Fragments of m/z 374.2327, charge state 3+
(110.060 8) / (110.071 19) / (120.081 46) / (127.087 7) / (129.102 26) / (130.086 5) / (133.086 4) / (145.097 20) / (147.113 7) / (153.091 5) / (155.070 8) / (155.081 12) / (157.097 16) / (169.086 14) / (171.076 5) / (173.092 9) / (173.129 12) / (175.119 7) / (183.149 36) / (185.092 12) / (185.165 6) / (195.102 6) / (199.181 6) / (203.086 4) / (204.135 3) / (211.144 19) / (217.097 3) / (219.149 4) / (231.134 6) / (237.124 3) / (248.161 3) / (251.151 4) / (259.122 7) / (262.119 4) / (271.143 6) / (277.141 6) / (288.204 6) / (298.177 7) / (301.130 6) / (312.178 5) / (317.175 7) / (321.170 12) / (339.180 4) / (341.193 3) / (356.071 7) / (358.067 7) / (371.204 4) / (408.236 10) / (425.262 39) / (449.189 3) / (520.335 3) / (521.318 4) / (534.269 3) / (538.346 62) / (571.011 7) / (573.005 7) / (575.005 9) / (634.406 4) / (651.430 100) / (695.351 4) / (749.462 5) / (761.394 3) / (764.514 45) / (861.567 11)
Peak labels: 288.204 y2 +RL, 425.262 y3 +H, 538.346 y4 +I, 651.430 y5 +I, 764.514 y6 +I, 861.567 y7 +P, 173.092 b2 +AT, 408.236 y3-NH3, 520.335 y4-H2O, 521.318 y4-NH3, 634.406 y5-NH3, 155.081 b2-H2O, 145.097 a2, 157.097 internal SP-CO, 183.149 internal PI-CO, 185.092 internal SP, 211.144 internal PI, 251.151 internal IH, 298.177 internal SPI, 110.071 Imm-H
Best candidate: ATSPIIIHRL
Estimated confidence: very strong
Other possibilities: n/a
Modifications: none; Chemical formula: C51H89N15O13; Monoisotopic mass: 1119.6764 Da; Backbone bonds with an ion: 7 of 9; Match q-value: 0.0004; Protein match: Origin recognition complex subunit 3 (ORC3, Q9UBD5); Observed mass: 1119.676 Da; Stretches of unproven order: A1-T2, R9-L10

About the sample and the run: The sample was obtained from Homo sapiens. Sample conditions: material: lung tumor tissue; clinical group: non-small cell lung carcinoma; extract: MHC class I immunoprecipitation (W6/32), eluted peptides. Sample preparation did not include digestion with a protease. Acquisition was done on orbitrap.